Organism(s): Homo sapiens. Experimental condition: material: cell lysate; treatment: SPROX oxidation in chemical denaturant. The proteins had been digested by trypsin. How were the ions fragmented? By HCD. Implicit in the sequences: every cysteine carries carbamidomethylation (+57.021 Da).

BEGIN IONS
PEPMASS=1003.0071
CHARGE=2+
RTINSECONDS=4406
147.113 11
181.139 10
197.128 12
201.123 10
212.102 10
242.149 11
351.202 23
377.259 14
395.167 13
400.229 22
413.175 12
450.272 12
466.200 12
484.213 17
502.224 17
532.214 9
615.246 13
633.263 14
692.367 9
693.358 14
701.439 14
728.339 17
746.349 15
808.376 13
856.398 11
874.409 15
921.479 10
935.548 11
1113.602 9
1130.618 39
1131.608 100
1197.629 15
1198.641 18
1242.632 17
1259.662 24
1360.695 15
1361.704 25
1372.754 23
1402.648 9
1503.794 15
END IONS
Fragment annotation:
y1+ +K: 147.11
y3+ +GF: 351.20
y4+ +V: 450.27
y6+ +N(deam)Q: 693.36
y7+ +D: 808.38
y8+ +L: 921.48
y10+ +PL: 1131.61
y11+ +Q: 1259.66
y12+ +L: 1372.75
y13+ +M: 1503.79
b7+: 502.22
b8+ +M: 633.26
b9+ +L: 746.35
b10+ +Q: 874.41
b13+ +PLL: 1197.63
y10-H2O+: 1113.60
y11-NH3+: 1242.63
b6-H2O+: 413.18
b7-H2O+: 484.21
b9-H2O+: 728.34
b10-H2O+: 856.40
int(LQ): 242.15
b13+ iso1: 1198.64
Interpretation: AGGSASAMLQPLLDN(deam)QVGFK
Estimated probability: 0.50
Other candidates: AGGSASAMLQPLLDNQ(deam)VGFK 0.45
Measured neutral mass: 2004.000 Da